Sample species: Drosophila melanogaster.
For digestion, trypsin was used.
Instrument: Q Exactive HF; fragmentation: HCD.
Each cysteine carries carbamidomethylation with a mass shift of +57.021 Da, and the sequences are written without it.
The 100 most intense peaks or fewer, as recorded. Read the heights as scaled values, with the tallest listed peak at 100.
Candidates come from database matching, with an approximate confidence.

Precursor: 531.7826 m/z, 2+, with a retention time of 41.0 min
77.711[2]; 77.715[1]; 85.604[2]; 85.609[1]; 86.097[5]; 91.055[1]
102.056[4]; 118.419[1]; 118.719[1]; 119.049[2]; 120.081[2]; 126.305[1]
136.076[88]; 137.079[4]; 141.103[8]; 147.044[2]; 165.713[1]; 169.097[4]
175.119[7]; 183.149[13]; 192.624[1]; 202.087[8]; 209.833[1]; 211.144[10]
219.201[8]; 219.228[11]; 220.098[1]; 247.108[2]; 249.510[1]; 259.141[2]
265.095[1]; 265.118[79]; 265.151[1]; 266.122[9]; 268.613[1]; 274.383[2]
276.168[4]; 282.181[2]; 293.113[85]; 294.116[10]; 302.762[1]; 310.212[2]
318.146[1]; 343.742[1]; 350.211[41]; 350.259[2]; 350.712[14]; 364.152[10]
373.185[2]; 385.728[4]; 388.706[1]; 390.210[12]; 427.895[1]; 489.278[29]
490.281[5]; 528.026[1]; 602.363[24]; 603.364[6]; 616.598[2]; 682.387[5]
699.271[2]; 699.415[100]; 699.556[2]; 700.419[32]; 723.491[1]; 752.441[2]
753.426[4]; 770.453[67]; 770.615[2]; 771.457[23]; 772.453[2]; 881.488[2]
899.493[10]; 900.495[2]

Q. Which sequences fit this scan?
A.
  YEAPLVNTR - confident, 99%

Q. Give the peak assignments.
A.
m/z 699.415: y6
m/z 136.076: imm. Y
m/z 293.113: b2
m/z 265.118: a2
m/z 770.453: y7
m/z 350.211: y6^2
m/z 700.419: y6 iso1
m/z 489.278: y4
m/z 602.363: y5
m/z 771.457: y7 iso1
m/z 350.712: y6^2 iso1
m/z 183.149: int. PL-28
m/z 390.210: y3
m/z 211.144: int. PL
m/z 294.116: b2 iso1
m/z 899.493: y8
m/z 364.152: b3
m/z 266.122: a2 iso1
m/z 141.103: int. AP-28
m/z 175.119: y1
m/z 603.364: y5 iso1
m/z 490.281: y4 iso1
m/z 86.097: imm. L/I
m/z 682.387: y6-17
m/z 137.079: imm. Y iso1
m/z 753.426: y7-17
m/z 169.097: int. AP
m/z 385.728: y7^2
m/z 276.168: y2
m/z 102.056: imm. E
m/z 900.495: y8 iso1
m/z 373.185: y3-17
m/z 259.141: y2-17
m/z 282.181: int. APL
m/z 881.488: y8-18
m/z 310.212: int. PLV
m/z 752.441: y7-18
m/z 772.453: y7 iso2

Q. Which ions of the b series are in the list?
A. b2 and b3.

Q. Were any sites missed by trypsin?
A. Zero missed sites.

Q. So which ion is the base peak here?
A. The ion y6 gives the peak at m/z 699.415; it corresponds to the last 6 residues (PLVNTR), charge 1+.